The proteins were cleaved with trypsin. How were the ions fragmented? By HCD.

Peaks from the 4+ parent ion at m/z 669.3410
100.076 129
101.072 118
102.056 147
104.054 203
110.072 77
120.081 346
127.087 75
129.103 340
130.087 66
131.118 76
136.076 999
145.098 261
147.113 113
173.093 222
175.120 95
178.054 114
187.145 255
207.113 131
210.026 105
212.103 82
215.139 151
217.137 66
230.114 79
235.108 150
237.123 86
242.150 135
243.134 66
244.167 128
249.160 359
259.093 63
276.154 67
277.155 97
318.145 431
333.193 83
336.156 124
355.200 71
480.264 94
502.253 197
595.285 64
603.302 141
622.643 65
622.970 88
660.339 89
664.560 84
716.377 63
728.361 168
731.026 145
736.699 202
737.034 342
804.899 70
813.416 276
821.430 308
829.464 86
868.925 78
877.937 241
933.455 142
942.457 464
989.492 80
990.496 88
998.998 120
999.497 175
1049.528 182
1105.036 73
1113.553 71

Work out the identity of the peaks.
y1 = 147.113 | y2 = 333.193 | y3 = 480.264 | y4 = 595.285 | y12^2 = 728.361 | y14^2 = 813.416 | y15^2 = 877.937 | y16^2 = 942.457 | y17^2 = 998.998 | y19^2 = 1113.553 | b2 = 173.093 | b3 = 336.156 | y1-H2O = 129.103 | y1-NH3 = 130.087 | y14-NH3^2 = 804.899 | y15-H2O^2 = 868.925 | y16-H2O^2 = 933.455 | y19-NH3^2 = 1105.036 | b3-H2O = 318.145 | b6-H2O = 660.339 | a2 = 145.098 | TI-CO internal = 187.145 | QT-H2O internal = 212.103 | TI internal = 215.139 | QT internal = 230.114 | IQ internal = 242.150 | IE internal = 243.134 | YI-CO internal = 249.160 | EE internal = 259.093 | YI internal = 277.155 | Q immonium = 101.072 | E immonium = 102.056 | H immonium = 110.072 | F immonium = 120.081 | Y immonium = 136.076 | y17^2 13C = 999.497

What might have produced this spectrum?
ATYIQTIEEGINTHTHAAKDFWK [99%]

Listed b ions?
b2 and b3.

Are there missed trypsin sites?
The sequence shows 1: after K19.